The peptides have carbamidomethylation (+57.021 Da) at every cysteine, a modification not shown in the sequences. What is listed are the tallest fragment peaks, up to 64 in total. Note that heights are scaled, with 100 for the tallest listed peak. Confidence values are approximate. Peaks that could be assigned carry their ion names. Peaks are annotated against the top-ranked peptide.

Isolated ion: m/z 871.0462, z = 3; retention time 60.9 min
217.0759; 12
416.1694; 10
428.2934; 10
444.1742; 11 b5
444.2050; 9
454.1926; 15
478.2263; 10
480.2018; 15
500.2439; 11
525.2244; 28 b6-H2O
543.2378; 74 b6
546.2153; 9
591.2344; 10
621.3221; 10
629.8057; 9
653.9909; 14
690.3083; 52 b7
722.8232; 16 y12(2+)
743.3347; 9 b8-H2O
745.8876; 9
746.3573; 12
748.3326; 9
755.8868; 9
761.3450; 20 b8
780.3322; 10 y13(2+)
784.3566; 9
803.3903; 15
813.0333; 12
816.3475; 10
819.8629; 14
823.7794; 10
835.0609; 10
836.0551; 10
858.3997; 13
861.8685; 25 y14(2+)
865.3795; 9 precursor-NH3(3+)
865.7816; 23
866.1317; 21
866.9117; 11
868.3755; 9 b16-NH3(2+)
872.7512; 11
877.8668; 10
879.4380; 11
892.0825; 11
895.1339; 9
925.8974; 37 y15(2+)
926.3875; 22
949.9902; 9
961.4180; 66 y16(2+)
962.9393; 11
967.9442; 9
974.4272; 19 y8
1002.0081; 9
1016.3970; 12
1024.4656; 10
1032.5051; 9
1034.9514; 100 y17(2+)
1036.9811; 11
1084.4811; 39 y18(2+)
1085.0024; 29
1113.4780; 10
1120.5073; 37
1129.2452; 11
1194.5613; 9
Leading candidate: AGDEAVFAQYDSFHVDSAAEYYR (90%)
Modifications: none; Theoretical neutral mass: 2610.1299 Da; Precursor mass error: -5.0 ppm; Bond coverage: 8 of 22; Taxon: Homo sapiens; Order not shown by the fragments: A1-A5, S12-V15, D16-R23

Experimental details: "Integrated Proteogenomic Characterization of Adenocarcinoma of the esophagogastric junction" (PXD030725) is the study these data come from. Sample: Homo sapiens. Sample details: material: esophagogastric junction tissue. Digested with trypsin. The data come from autoflex.